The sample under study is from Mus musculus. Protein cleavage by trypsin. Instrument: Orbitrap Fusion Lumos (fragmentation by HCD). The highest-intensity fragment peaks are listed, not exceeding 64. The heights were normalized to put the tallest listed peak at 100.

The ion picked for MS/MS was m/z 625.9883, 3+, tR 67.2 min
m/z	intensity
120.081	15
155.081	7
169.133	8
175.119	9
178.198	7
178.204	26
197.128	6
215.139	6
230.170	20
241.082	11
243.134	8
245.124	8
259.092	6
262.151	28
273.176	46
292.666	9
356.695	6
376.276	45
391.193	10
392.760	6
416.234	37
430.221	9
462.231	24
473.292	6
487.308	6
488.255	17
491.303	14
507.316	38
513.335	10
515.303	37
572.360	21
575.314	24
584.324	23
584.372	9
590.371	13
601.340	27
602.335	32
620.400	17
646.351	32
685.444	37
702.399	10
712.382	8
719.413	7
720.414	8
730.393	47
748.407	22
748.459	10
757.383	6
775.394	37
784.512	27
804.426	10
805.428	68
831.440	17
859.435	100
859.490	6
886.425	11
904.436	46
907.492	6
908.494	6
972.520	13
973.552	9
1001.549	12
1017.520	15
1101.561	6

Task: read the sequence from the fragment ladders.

The precursor, m/z 625.9883 with charge state 3+, has neutral mass 1874.943 Da.

With water plus a proton (19.018) as the starting point, the y ladder from the C-terminus reads:
y1 175.119: +156.101 = R
y2 262.151: +87.032 = S
y3 391.193: +129.042 = E
y4 462.231: +71.038 = A
y5 575.314: +113.083 = L/I
y6 646.351: +71.037 = A
y7 775.394: +129.043 = E
y8 904.436: +129.042 = E
y9 1017.520: +113.084 = L/I
Remaining mass between the last y ion and MH+: 858.43 = a gap that this step does not resolve

b ladder as read from the N-terminus, with a proton (1.007) as the base:
b? 416.234: +415.227 = a gap that may be W, or A + D, or E + G, after taking off the terminal +229.16 (this step gives no order)
b? 515.303: +99.069 = V
b? 602.335: +87.032 = S
b? 730.393: +128.058 = Q
b? 859.435: +129.042 = E
b? 972.520: +113.085 = L/I
b? 1101.561: +129.041 = E

The steps fix (415.227 Da)VSQELEEALAESR, where a mass stands for residues that they leave open. Mass does not tell L from I, so L stands for either.

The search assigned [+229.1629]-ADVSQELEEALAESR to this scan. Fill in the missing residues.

415.227: [+229.1629]-AD, 415.227 by calculation
Peptide mass: 1874.942 Da (calculated).

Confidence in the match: secure
Peak assignments:
175.119 y1+
215.139 internal EL-CO
230.170 tag ion
241.082 internal EE-H2O
243.134 internal EL
245.124 y2-NH3+
259.092 internal EE
262.151 y2+
391.193 y3+
416.234 b2+
462.231 y4+
487.308 a3+
515.303 b3+
575.314 y5+
584.324 b4-H2O+
602.335 b4+
646.351 y6+
702.399 a5+
712.382 b5-H2O+
730.393 b5+
757.383 y7-H2O+
775.394 y7+
831.440 a6+
859.435 b6+
886.425 y8-H2O+
904.436 y8+
972.520 b7+
1017.520 y9+
1101.561 b8+
Probably co-isolated: [+229.1629]-EEIFGPVQQIMK[+229.1629], 3+, precursor 626.36. Ions: y1+ 376.276, b2+ 488.255, y2+ 507.316, b3+ 601.340, y3+ 620.400, b4+ 748.407, y4+ 748.459, b5+ 805.428, b7+ 1001.549